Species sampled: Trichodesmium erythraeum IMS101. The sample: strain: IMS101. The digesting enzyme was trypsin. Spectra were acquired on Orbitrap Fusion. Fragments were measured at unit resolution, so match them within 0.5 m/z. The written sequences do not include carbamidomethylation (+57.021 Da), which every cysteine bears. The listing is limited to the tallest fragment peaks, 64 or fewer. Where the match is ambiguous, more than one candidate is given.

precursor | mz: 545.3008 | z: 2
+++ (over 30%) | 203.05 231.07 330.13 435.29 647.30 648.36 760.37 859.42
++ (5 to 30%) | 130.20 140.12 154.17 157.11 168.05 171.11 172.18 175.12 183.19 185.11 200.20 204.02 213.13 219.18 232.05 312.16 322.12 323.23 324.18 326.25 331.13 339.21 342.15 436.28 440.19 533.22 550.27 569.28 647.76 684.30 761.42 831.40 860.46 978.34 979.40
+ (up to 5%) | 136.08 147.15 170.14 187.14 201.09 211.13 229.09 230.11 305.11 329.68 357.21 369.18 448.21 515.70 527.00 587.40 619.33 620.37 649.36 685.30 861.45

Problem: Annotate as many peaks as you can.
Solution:
ion	m/z
y1+	175.12
y2+	322.12
y3+	435.29
y4+	550.27
y5+	647.30
y5++	324.18
y6+	760.37
y7+	859.42
b2+	231.07
b3+	330.13
y1-H2O+	157.11
y2-NH3+	305.11
y4-NH3+	533.22
b2-H2O+	213.13
b3-H2O+	312.16
a2+	203.05
y3+ 13C	436.28
y6+ 13C	761.42
y7+ 13C	860.46

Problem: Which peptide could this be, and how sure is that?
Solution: TEVLPDIFR (confidence 99%)